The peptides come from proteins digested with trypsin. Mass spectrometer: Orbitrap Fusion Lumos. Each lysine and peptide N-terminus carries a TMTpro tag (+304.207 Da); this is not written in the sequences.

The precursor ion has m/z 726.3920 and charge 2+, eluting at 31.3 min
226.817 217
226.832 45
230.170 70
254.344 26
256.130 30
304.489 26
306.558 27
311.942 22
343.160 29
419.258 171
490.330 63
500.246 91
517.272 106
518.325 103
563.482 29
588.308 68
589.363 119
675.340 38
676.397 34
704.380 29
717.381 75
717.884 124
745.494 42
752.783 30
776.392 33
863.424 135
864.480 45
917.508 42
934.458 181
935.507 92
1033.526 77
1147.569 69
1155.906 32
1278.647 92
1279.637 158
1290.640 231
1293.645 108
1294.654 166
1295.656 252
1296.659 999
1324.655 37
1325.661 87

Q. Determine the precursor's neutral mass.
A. The expression (m/z − 1.00728) × 2 evaluates to 1450.769 Da.

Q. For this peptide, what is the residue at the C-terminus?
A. R, arginine.

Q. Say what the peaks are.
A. 517.272 [y5], 588.308 [y6 +A], 675.340 [y7 +S], 776.392 [y8 +T], 863.424 [y9 +S], 934.458 [y10 +A], 1033.526 [y11 +V], 419.258 [b1 +N], 518.325 [b2 +V], 589.363 [b3 +A], 676.397 [b4 +S], 864.480 [b6 +TS], 935.507 [b7 +A], 500.246 [y5-NH3], 917.508 [b7-H2O], 490.330 [a2], 717.381 [precursor-H2O++], 717.884 [precursor-NH3++], 256.130 [internal-SAP], 343.160 [internal-SAPS]

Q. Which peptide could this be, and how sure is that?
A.
1. NVASTSAPSASR | 0.99

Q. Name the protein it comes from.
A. Uncharacterized protein (Bd0082, Q6MRJ7), residues 531 to 542.